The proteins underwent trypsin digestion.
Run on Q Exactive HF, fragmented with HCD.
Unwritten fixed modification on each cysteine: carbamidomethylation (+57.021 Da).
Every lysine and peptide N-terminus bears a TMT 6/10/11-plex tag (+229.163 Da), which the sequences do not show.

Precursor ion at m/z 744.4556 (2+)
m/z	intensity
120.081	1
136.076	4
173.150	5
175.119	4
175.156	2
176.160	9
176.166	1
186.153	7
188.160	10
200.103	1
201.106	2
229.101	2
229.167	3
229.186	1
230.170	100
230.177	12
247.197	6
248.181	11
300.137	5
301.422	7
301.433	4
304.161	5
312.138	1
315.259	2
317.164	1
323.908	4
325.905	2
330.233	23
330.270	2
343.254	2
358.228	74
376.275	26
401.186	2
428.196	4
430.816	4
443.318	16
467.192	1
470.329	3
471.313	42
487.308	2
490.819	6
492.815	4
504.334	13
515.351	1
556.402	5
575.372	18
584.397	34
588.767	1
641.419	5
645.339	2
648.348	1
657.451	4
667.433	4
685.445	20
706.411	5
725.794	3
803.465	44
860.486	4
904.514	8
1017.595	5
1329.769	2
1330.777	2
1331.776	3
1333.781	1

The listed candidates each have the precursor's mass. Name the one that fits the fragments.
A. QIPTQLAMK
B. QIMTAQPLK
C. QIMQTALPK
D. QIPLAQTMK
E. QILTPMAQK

The answer is E. Compare the matched b and y ions: 4 for A, 4 for B, 5 for C, 4 for D and 11 for E.

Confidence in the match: 0.99
Assignments: {"y1": 376.28, "y2": 504.33, "y3": 575.37, "y4": 706.41, "y5": 803.47, "y6": 904.51, "y7": 1017.60, "b1": 358.23, "b2": 471.31, "b3": 584.40, "b4": 685.45, "y2-NH3": 487.31, "b4-H2O": 667.43, "a1": 330.23, "a2": 443.32, "a3": 556.40, "a4": 657.45, "internal-AQ": 200.10, "internal-PM-CO": 201.11, "internal-PM": 229.10, "internal-PMA": 300.14, "internal-TPMA": 401.19, "internal-PMAQ": 428.20, "whole tag": 230.17}